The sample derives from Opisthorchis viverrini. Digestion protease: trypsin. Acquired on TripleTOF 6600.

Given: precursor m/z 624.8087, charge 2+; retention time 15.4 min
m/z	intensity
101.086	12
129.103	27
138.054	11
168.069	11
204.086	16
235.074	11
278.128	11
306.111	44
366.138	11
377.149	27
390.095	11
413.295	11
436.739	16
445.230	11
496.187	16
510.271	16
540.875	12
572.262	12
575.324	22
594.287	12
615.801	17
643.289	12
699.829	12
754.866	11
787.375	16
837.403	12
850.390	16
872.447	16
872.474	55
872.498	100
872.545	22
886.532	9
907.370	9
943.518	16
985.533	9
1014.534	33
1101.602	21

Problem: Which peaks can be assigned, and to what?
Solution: y5 at 575.324; y8 +PTV at 872.474; y8^2 at 436.739; y9 +A at 943.518; y10 +A at 1014.534; y11 +S at 1101.602; b2 +M[+15.9949]S at 235.074; b3 +A at 306.111; b4 +A at 377.149; b9 at 872.447; a3 at 278.128; prec-18^2 at 615.801

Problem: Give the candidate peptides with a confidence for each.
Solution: M[+15.9949]SAAPTVPTTTR [0.90]

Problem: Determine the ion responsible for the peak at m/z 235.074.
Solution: Assignment for m/z 235.074: b2, i.e. the first 2 residues (MS), charge 1+.